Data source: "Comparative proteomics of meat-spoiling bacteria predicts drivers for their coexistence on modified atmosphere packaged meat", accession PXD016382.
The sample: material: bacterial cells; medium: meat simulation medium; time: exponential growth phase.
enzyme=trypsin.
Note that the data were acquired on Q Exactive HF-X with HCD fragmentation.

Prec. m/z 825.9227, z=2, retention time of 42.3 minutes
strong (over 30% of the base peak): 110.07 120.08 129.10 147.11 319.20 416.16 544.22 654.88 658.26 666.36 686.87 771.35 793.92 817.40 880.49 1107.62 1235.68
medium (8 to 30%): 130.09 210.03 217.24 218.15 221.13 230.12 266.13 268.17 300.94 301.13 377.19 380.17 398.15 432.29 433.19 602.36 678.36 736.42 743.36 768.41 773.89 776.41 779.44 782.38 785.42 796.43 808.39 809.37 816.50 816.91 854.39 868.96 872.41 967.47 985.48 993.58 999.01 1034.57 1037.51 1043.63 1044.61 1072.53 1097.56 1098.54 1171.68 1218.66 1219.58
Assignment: DYHQNITISM[Oxidation]ITAK
Confidence: very high
Molecular formula: C71H115N19O24S | Calculated monoisotopic mass: 1649.8083 Da | Mass error: +13.6 ppm | Matched intensity: 75% | Cleavages seen: 13 of 13 | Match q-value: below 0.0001 | Observed mass: 1649.831 Da
Ion assignments: 147.11 (y1); 218.15 (y2); 319.20 (y3); 432.29 (y4); 666.36 (y6); 779.44 (y7); 880.49 (y8); 993.58 (y9); 1107.62 (y10); 1235.68 (y11); 686.87 (y12(2+)); 768.41 (y13(2+)); 416.16 (b3); 544.22 (b4); 658.26 (b5); 771.35 (b6); 872.41 (b7); 985.48 (b8); 1072.53 (b9); 129.10 (y1-H2O); 130.09 (y1-NH3); 602.36 (y6-CH4SO); 816.50 (y8-CH4SO); 1043.63 (y10-CH4SO); 1171.68 (y11-CH4SO); 1218.66 (y11-NH3); 654.88 (y12-CH4SO(2+)); 678.36 (y12-NH3(2+)); 398.15 (b3-H2O); 854.39 (b7-H2O); 967.47 (b8-H2O); 743.36 (a6); 793.92 (parent-CH4SO(2+)); 816.91 (parent-H2O(2+)); 266.13 (int HQ); 301.13 (int YH); 380.17 (int HQN); 110.07 (imm H)